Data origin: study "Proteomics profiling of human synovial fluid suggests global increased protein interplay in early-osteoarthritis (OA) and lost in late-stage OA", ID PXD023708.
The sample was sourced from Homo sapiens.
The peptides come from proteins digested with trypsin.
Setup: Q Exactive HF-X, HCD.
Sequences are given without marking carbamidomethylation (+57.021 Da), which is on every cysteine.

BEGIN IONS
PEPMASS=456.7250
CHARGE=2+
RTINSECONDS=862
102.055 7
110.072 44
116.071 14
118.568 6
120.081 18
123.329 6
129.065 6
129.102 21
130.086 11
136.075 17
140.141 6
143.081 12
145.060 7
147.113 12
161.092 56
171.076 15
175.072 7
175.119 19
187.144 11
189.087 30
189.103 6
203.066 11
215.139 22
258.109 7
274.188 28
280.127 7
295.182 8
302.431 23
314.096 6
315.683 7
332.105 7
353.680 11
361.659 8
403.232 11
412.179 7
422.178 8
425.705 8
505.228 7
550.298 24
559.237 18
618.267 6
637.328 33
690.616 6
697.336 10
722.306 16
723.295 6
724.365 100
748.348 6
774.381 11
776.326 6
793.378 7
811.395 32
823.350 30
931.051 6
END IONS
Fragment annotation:
* 175.119 = y1
* 274.188 = y2
* 403.232 = y3
* 550.298 = y4
* 637.328 = y5
* 724.365 = y6
* 811.395 = y7
* 189.087 = b2
* 353.680 = y6-H2O^2
* 793.378 = y7-H2O
* 171.076 = b2-H2O
* 258.109 = b3-H2O
* 161.092 = a2
* 175.072 = SS internal
* 102.055 = E immonium
* 120.081 = F immonium
What it could be:
#1 TSSSFEVR	almost certain, 99%
Modifications: none; Share of listed intensity explained: 49%; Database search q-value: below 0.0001; Source protein: Sex hormone-binding globulin (SHBG, P04278); Location: 69-76; Species: Homo sapiens; Neutral mass: 911.435 Da